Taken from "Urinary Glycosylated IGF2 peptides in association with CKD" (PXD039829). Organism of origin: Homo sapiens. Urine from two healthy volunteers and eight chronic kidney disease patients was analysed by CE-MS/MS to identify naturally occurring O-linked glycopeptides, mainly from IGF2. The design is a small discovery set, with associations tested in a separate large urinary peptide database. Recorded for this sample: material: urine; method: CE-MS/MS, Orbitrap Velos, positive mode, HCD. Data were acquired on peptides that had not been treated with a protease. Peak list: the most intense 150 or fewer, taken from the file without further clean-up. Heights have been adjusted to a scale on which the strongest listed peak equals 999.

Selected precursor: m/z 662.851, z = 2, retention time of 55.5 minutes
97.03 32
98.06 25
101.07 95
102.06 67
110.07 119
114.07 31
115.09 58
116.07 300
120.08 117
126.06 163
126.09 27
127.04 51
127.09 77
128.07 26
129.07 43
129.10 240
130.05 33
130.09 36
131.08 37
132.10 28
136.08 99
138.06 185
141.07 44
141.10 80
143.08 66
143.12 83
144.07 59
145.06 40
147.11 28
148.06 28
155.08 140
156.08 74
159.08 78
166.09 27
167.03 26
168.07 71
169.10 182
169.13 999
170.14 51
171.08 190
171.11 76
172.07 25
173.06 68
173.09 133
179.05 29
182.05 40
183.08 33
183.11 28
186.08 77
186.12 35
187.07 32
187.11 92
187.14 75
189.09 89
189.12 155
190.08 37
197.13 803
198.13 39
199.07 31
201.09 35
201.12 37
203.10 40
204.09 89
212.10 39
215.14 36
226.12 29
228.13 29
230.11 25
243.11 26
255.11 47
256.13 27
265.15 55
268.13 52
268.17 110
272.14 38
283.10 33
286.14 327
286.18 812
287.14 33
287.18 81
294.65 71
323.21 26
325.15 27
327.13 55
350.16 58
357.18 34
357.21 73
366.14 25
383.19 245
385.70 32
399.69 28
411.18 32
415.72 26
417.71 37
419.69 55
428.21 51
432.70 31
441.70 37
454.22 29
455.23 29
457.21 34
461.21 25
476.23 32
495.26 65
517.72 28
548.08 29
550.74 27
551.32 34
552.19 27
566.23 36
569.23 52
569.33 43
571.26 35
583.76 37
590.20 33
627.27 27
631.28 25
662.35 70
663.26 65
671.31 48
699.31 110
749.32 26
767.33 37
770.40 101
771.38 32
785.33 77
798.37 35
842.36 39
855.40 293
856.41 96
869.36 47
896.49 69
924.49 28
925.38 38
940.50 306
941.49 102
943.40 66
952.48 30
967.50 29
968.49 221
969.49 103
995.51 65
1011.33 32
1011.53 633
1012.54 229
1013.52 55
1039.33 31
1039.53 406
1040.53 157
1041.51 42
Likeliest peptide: DRANNQVGLAPVA (99%)
Modifications: none; Formula: C55H93N19O19; Theoretical neutral mass: 1323.6895 Da; Order not shown by the fragments: D1-R2, A3-N4, V12-A13
Interpreted peaks:
m/z 101.07: immonium Q
m/z 171.11: y(2)-H2O
m/z 189.12: y(2)
m/z 255.11: b(2)-NH3
m/z 268.17: y(3)-H2O
m/z 272.14: b(2)
m/z 286.18: y(3)
m/z 287.18: y(3)+i
m/z 350.16: b(6)(2+)
m/z 357.21: y(4)
m/z 399.69: b(7)(2+)
m/z 419.69: b(8)-NH3(2+)
m/z 428.21: b(8)(2+)
m/z 457.21: b(4)
m/z 476.23: b(9)-NH3(2+)
m/z 571.26: b(5)
m/z 699.31: b(6)
m/z 798.37: b(7)
m/z 855.40: b(8)
m/z 856.41: b(8)+i
m/z 940.50: a(9)
m/z 968.49: b(9)
m/z 969.49: b(9)+i
m/z 1011.53: a(10)
m/z 1012.54: a(10)+i
m/z 1039.53: b(10)
m/z 1040.53: b(10)+i